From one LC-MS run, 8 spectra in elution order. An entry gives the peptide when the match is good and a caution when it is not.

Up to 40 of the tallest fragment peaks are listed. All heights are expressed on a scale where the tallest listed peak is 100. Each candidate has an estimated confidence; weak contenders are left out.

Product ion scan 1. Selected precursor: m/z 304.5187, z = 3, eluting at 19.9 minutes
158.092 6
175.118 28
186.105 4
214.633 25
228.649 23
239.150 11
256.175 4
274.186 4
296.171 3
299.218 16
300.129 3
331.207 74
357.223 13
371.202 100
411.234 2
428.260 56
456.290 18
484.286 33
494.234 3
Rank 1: VRDLPGVR
Estimated confidence: 0.95
Other contenders: -
Theoretical neutral mass: 910.5348 Da
Peaks accounted for:
158.092  y(1)-NH3
175.118  y(1)
186.105  b(3)²⁺
214.633  y(4)²⁺
239.150  b(2)-NH3
256.175  b(2)
274.186  y(2)
331.207  y(3)
371.202  b(3)
411.234  y(4)-NH3
428.260  y(4)
456.290  a(4)
484.286  b(4)

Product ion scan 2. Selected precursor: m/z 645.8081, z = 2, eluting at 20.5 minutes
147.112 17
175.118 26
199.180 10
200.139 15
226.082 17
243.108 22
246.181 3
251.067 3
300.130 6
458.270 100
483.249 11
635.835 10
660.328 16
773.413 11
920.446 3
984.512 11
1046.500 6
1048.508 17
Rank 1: NQGAM(+15.99)LSDPSVR
Estimated confidence: 0.98
Other contenders: -
Theoretical neutral mass: 1289.6034 Da
Peaks accounted for:
175.118  y(1)
226.082  b(2)-NH3
243.108  b(2)
300.130  b(3)
458.270  y(4)
660.328  y(6)
773.413  y(7)
920.446  y(8)
984.512  y(10)-CH4SO
1048.508  y(10)

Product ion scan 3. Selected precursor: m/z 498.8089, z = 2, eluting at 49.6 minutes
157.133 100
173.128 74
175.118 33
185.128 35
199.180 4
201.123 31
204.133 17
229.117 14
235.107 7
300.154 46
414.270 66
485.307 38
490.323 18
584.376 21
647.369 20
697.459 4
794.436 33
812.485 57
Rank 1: AIDLVAPIGK
Estimated confidence: 0.98
Other contenders: -
Theoretical neutral mass: 995.6015 Da
Peaks accounted for:
157.133  a(2)
185.128  b(2)
201.123  internal-ID-CO
204.133  y(2)
229.117  internal-ID
300.154  b(3)
414.270  y(4)
485.307  y(5)
584.376  y(6)
697.459  y(7)
812.485  y(8)

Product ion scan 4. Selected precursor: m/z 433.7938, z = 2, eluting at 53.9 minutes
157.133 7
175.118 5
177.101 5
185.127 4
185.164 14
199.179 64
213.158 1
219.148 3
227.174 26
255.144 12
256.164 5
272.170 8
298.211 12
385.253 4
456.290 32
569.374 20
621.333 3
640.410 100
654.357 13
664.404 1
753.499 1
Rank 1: LIAIAIPR
Estimated confidence: 0.50
Other contenders: IIAIALPR (confidence 0.50)
Peaks accounted for, assuming the first:
157.133  internal-IA-CO
175.118  y(1)
185.127  internal-IA
199.179  a(2)
227.174  b(2)
255.144  y(2)-NH3
256.164  internal-AIA
272.170  y(2)
298.211  b(3)
385.253  y(3)
456.290  y(4)
569.374  y(5)
640.410  y(6)
753.499  y(7)

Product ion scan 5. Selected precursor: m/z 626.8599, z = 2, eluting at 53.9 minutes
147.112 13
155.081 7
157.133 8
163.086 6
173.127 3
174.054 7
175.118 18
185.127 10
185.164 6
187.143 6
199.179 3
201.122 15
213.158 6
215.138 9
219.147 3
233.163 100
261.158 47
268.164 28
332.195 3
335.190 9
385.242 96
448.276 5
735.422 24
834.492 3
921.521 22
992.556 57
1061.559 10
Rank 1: FLASVSTVLTSK
Estimated confidence: 0.98
Other contenders: -
Theoretical neutral mass: 1251.7075 Da
Peaks accounted for:
147.112  y(1)
157.133  internal-LA-CO
173.127  internal-TV-CO
185.127  internal-LA
185.164  internal-VL-CO
187.143  internal-LT-CO
201.122  internal-TV
213.158  internal-VL
215.138  internal-LT
233.163  a(2)
261.158  b(2)
332.195  b(3)
335.190  y(3)
448.276  y(4)
735.422  y(7)
834.492  y(8)
921.521  y(9)
992.556  y(10)

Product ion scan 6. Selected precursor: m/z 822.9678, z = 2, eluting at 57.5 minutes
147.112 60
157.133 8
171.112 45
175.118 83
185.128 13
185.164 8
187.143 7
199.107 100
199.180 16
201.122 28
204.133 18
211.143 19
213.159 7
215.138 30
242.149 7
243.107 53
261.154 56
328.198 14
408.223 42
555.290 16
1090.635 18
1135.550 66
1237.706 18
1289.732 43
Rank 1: AGNIPARPITVFFGGK
Estimated confidence: 0.90
Other contenders: -
Theoretical neutral mass: 1643.9148 Da
Peaks accounted for:
147.112  y(1)
187.143  internal-IT-CO
201.122  internal-TV
204.133  y(2)
211.143  internal-IP
215.138  internal-IT
243.107  b(3)
261.154  y(3)
408.223  y(4)
555.290  y(5)
1090.635  b(11)
1237.706  b(12)
1289.732  y(12)

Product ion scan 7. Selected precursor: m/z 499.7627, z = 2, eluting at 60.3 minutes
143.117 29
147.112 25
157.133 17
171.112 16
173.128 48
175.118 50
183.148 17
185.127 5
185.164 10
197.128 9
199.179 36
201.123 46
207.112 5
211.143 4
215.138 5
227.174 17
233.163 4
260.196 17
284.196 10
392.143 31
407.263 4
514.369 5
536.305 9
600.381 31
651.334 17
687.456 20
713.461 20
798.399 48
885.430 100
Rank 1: ISFDEFIK
Estimated confidence: 0.99
Other contenders: -
Theoretical neutral mass: 997.5120 Da
Peaks accounted for:
147.112  y(1)
173.128  a(2)
201.123  b(2)
260.196  y(2)
392.143  internal-FDE
407.263  y(3)
536.305  y(4)
651.334  y(5)
798.399  y(6)
885.430  y(7)

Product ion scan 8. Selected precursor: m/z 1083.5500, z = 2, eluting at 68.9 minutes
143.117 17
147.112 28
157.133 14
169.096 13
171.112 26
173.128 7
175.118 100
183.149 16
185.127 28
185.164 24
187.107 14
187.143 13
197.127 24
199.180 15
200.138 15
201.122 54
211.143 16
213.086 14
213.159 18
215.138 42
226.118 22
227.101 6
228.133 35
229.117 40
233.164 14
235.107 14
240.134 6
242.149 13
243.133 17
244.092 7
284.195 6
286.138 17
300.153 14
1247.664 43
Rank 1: no reliable match

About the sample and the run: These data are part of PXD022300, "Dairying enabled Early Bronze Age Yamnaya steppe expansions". Enzyme used for proteolysis: trypsin. The data come from Q Exactive HF.